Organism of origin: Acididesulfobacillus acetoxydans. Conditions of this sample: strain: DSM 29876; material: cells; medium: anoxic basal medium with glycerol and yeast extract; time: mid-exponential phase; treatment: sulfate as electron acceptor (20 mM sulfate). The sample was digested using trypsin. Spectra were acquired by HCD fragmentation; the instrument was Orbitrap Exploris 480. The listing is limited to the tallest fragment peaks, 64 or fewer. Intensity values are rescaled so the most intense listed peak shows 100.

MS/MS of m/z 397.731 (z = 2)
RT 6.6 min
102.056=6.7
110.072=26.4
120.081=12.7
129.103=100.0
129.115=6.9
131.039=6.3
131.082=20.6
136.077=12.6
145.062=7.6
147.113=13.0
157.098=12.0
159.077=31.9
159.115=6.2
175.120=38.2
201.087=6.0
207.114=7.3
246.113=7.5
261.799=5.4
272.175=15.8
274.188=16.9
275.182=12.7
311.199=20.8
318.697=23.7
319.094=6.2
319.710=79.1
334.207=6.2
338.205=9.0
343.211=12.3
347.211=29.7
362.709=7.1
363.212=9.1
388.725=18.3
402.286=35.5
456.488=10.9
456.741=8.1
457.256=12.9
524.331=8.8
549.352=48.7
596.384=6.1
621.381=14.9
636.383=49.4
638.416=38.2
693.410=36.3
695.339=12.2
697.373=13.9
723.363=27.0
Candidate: TGSFKVR (99%)
Formula: C35H59N11O10; Theoretical neutral mass: 793.4446 Da; Share of listed intensity explained: 44%; Bonds covered: 6 of 6; Protein match: threonine ammonia-lyase (DEACI_0163, A0A8S0XUL3); Protein's organism: Acididesulfobacillus acetoxydans; Neutral mass: 793.447 Da; Order taken from the database: none
Annotation: {"y1": 175.12, "y2": 274.19, "y3": 402.29, "y4": 549.35, "y4 2+": 275.18, "y5": 636.38, "y5 2+": 318.70, "y6": 693.41, "y6 2+": 347.21, "b2": 159.08, "b3": 246.11, "y6-H2O 2+": 338.21, "a2": 131.08, "precursor-H2O 2+": 388.73, "internal GS": 145.06, "imm(F)": 120.08, "imm(R)": 129.12}